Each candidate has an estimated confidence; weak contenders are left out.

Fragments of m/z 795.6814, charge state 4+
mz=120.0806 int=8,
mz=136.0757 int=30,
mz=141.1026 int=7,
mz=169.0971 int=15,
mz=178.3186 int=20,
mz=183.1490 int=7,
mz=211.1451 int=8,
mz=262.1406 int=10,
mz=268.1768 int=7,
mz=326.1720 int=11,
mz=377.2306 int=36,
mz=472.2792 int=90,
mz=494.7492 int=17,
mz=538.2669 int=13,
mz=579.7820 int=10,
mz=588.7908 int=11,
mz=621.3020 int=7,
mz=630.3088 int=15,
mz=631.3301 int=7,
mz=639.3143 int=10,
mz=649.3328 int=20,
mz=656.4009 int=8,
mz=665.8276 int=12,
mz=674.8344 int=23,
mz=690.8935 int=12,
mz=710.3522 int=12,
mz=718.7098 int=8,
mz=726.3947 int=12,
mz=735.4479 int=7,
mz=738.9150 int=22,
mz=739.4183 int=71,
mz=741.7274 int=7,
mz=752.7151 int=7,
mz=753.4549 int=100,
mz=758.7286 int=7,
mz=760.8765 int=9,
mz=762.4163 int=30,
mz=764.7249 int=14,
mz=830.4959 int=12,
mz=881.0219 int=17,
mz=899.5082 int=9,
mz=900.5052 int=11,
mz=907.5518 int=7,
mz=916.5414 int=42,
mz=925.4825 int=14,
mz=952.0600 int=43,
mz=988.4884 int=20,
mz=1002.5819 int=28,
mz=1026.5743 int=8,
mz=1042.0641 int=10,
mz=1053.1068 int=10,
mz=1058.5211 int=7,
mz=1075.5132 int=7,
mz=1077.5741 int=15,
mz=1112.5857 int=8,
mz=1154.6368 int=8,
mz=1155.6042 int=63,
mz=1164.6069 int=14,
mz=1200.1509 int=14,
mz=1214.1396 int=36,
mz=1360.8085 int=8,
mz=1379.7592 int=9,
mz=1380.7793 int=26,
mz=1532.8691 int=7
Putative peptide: KRPAASDFDSTTAATPRPVLASSVPAIPLDK
How sure: 0.99
Modifications: none | Formula: C140H231N39O45 | Calculated mass: 3178.6986 Da | Explained intensity: 67% | Bonds covered: 15 of 30 | Protein: Cell wall surface anchor family protein (FGENESH: predicted gene_14.66, A0A0K3CQ97) | Location: 1878-1908 | Species: Rhodotorula toruloides | Stretches of unproven order: K1-D7, F8-D9, P16-L20, A26-I27, P28-L29, D30-K31
Ion assignments:
mz=120.0806 int=8 ion=imm F,
mz=136.0757 int=30 ion=?,
mz=141.1026 int=7 ion=int. PA-CO,
mz=169.0971 int=15 ion=int. PA,
mz=178.3186 int=20 ion=?,
mz=183.1490 int=7 ion=int. IP-CO,
mz=211.1451 int=8 ion=int. IP,
mz=262.1406 int=10 ion=y2+,
mz=268.1768 int=7 ion=b2-NH3+,
mz=326.1720 int=11 ion=int. PLD,
mz=377.2306 int=36 ion=y7++,
mz=472.2792 int=90 ion=y4+,
mz=494.7492 int=17 ion=b9++,
mz=538.2669 int=13 ion=b10++,
mz=579.7820 int=10 ion=b11-H2O++,
mz=588.7908 int=11 ion=b11++,
mz=621.3020 int=7 ion=?,
mz=630.3088 int=15 ion=b12-H2O++,
mz=631.3301 int=7 ion=?,
mz=639.3143 int=10 ion=b12++,
mz=649.3328 int=20 ion=?,
mz=656.4009 int=8 ion=y6+,
mz=665.8276 int=12 ion=b13-H2O++,
mz=674.8344 int=23 ion=b13++,
mz=690.8935 int=12 ion=?,
mz=710.3522 int=12 ion=b14++,
mz=718.7098 int=8 ion=?,
mz=726.3947 int=12 ion=b7+,
mz=735.4479 int=7 ion=y7-H2O+,
mz=738.9150 int=22 ion=?,
mz=739.4183 int=71 ion=?,
mz=741.7274 int=7 ion=?,
mz=752.7151 int=7 ion=?,
mz=753.4549 int=100 ion=y7+,
mz=758.7286 int=7 ion=?,
mz=760.8765 int=9 ion=b15++,
mz=762.4163 int=30 ion=?,
mz=764.7249 int=14 ion=?,
mz=830.4959 int=12 ion=y16++,
mz=881.0219 int=17 ion=y17++,
mz=899.5082 int=9 ion=?,
mz=900.5052 int=11 ion=?,
mz=907.5518 int=7 ion=?,
mz=916.5414 int=42 ion=y18++,
mz=925.4825 int=14 ion=?,
mz=952.0600 int=43 ion=y19++,
mz=988.4884 int=20 ion=b9+,
mz=1002.5819 int=28 ion=y20++,
mz=1026.5743 int=8 ion=?,
mz=1042.0641 int=10 ion=b20++,
mz=1053.1068 int=10 ion=y21++,
mz=1058.5211 int=7 ion=?,
mz=1075.5132 int=7 ion=b10+,
mz=1077.5741 int=15 ion=b21++,
mz=1112.5857 int=8 ion=b22-NH3++,
mz=1154.6368 int=8 ion=?,
mz=1155.6042 int=63 ion=b23-H2O++,
mz=1164.6069 int=14 ion=b23++,
mz=1200.1509 int=14 ion=?,
mz=1214.1396 int=36 ion=b24++,
mz=1360.8085 int=8 ion=?,
mz=1379.7592 int=9 ion=?,
mz=1380.7793 int=26 ion=?,
mz=1532.8691 int=7 ion=?

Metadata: Species listed for the study: Yarrowia lipolytica and Rhodotorula toruloides. Sample conditions: strain: IFO0880; material: cells; method: label-free data-dependent acquisition, Orbitrap Fusion Lumos. The proteins were cleaved with trypsin. Peptides were fragmented with HCD.